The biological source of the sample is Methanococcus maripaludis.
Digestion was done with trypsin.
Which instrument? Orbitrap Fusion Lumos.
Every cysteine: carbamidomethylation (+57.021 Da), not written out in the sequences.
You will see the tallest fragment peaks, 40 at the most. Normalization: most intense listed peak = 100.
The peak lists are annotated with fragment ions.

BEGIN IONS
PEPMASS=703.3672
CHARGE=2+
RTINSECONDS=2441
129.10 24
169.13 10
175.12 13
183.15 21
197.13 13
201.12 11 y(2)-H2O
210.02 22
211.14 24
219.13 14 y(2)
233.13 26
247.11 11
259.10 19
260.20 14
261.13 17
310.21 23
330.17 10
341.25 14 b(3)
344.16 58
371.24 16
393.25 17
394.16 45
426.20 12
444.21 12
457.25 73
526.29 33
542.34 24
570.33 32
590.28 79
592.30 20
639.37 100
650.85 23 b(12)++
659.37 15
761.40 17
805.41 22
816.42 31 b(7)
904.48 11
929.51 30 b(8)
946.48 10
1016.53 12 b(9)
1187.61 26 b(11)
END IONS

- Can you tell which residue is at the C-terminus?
  S, serine.

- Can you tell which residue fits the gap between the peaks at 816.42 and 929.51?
  The gap comes to 113.09. The residue that fits is leucine or isoleucine (L/I), residue mass 113.08.

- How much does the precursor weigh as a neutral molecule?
  Result 1404.720 Da; calc: (m/z − 1.00728) × 2.

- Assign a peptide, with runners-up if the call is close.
  KIVAM(ox)EQISGNLS (confidence 0.99)

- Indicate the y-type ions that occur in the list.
  y2.

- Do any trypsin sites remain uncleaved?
  1 in total, after K1.

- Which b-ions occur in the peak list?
  b3, b7, b8, b9, b11 and b12.

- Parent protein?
  Methanogen extracellular protein (TIGR04279 family) (HNP95_001237, A0A7J9PUG4), residues 643 to 655; the same sequence is also encoded elsewhere (other genes: 1).